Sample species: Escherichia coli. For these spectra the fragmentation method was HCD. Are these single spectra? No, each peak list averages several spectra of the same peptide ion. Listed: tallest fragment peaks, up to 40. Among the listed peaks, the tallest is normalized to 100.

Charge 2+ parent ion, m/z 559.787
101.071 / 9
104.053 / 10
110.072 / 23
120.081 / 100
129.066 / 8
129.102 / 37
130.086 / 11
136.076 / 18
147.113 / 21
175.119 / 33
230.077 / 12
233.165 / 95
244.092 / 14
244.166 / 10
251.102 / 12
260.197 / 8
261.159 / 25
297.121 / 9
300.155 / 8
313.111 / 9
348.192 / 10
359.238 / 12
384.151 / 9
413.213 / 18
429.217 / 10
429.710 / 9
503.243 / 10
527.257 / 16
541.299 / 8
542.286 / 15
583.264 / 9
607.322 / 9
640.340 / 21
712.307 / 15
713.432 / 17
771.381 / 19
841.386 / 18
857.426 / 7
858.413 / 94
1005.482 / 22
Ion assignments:
m/z 120.08: Imm-F
m/z 233.17: a2
m/z 858.41: y7
m/z 129.10: y1-H2O
m/z 261.16: b2
m/z 110.07: Imm-H
m/z 1005.48: y8
m/z 147.11: y1
m/z 640.34: y5
m/z 771.38: y6
m/z 413.21: y3
m/z 841.39: y7-NH3
m/z 527.26: y4
m/z 130.09: y1-NH3
m/z 503.24: y8++
m/z 104.05: Imm-M
m/z 348.19: b3
m/z 429.71: y7++
Peptide call: LFSMLNHEK [99%]
PTMs: none; Elemental formula: C50H79N13O14S; Calculated monoisotopic mass: 1117.5590 Da; Share of listed intensity explained: 68%; Backbone bonds with an ion: 7 of 8; Taxon: Escherichia coli